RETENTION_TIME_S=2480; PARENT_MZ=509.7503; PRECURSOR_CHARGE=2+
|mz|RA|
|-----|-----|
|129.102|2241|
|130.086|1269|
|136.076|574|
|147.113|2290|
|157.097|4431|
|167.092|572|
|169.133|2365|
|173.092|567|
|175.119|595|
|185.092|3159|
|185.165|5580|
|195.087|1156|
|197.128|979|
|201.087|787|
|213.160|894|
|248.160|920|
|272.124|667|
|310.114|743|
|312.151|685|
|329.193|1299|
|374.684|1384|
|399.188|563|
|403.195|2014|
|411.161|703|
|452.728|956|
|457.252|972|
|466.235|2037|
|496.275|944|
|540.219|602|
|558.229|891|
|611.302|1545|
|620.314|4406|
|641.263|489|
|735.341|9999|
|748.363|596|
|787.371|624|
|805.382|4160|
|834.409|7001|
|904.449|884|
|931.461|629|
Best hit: SPVDYQGPR
Assignment confidence: 0.99
Theoretical neutral mass: 1017.4880 Da
Error: -1.9 ppm
Matched intensity: 53%
Observed mass: 1017.486 Da
Order not shown by the fragments: G7-P8
Marked peaks: 175.119 = y1 +R, 329.193 = y3 +GP, 457.252 = y4 +Q, 620.314 = y5 +Y, 735.341 = y6 +D, 834.409 = y7 +V, 931.461 = y8 +P, 466.235 = y8++, 185.092 = b2 +SP, 399.188 = b4 +VD, 157.097 = a2, 169.133 = int PV-CO, 197.128 = int PV, 136.076 = immonium Y

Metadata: In terms of species, the sample is from Marchantia polymorpha. Proteolysis was carried out with trypsin. Peptides were fragmented with HCD and the spectra were recorded on Orbitrap Exploris 480.